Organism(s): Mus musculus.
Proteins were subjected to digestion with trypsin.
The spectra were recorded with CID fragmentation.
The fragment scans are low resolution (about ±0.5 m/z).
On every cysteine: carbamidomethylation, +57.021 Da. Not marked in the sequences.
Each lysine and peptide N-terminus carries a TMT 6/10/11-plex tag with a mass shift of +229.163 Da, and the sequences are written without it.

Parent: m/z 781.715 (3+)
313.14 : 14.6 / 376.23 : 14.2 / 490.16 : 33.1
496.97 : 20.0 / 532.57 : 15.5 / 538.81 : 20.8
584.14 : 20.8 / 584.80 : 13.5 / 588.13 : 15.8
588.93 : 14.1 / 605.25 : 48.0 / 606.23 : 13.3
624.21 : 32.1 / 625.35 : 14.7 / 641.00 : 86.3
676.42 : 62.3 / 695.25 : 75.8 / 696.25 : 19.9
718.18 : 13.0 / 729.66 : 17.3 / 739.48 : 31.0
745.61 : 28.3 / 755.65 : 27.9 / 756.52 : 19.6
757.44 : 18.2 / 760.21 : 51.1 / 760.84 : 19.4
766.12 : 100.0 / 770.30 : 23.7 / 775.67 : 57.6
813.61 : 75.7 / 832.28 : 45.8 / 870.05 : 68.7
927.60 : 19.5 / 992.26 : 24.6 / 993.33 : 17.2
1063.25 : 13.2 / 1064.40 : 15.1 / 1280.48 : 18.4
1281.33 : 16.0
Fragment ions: y1 (376.23) | y2 (490.16) | b9²⁺ (584.14) | y3 (605.25) | b3 or y10²⁺ (624.21) | b10²⁺ (641.00) | b11²⁺ (676.42) | b4 (695.25) | b4 M+1 (696.25) | b14²⁺ (813.61) | y6 (832.28) | b15²⁺ (870.05) | b16²⁺ (927.60) | b10 (1280.48) | b10 M+1 (1281.33)
Putative peptide: CAYAPSGCAIACGGLDNK - 0.99
Mods: only the fixed ones; Monoisotopic mass: 2342.1223 Da; Matched intensity: 51%; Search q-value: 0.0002; Protein match: Guanine nucleotide-binding protein subunit beta-5 (Gnb5, P62881); Measured neutral mass: 2342.123 Da; Specificity: one end was not made by the enzyme; Order taken from the database: C1-A4, P5-A9